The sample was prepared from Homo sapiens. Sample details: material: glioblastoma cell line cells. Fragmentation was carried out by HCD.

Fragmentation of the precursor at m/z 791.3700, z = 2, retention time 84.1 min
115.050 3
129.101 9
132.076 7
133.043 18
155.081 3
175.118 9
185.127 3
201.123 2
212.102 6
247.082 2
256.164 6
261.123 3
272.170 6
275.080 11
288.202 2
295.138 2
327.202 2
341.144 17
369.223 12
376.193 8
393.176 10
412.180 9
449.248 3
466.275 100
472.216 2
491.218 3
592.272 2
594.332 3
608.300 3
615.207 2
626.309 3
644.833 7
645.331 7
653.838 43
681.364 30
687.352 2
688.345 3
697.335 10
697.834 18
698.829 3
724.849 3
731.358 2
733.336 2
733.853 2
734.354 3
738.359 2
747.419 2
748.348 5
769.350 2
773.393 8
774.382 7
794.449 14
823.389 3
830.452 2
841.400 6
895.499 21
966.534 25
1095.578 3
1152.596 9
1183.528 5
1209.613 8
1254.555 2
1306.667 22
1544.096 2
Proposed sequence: GGC[Carbamidomethyl]PGGEATLSQPPPR via the M+1 peak, very likely
Modified residues: carbamidomethylation on C3
Molecular formula: C65H105N21O23S
Explained intensity: 72%
Bond coverage: 14 of 15
Stretches of unproven order: none
Peak assignments: 115.050 b2 | 133.043 Imm-C(cam) | 155.081 internal-PG | 175.118 y1 | 201.123 internal-LS | 212.102 internal-PGG | 247.082 a3 | 272.170 y2 | 275.080 b3 | 341.144 internal-PGGE | 369.223 y3 | 412.180 internal-PGGEA | 449.248 y4-NH3 | 466.275 y4 | 594.332 y5 | 644.833 y13-H2O^2 | 645.331 y13-NH3^2 | 653.838 y13^2 | 681.364 y6 | 724.849 y14-H2O^2 | 733.853 y14^2 | 734.354 y14^2 13C | 794.449 y7 | 895.499 y8 | 966.534 y9 | 1095.578 y10 | 1152.596 y11 | 1209.613 y12 | 1306.667 y13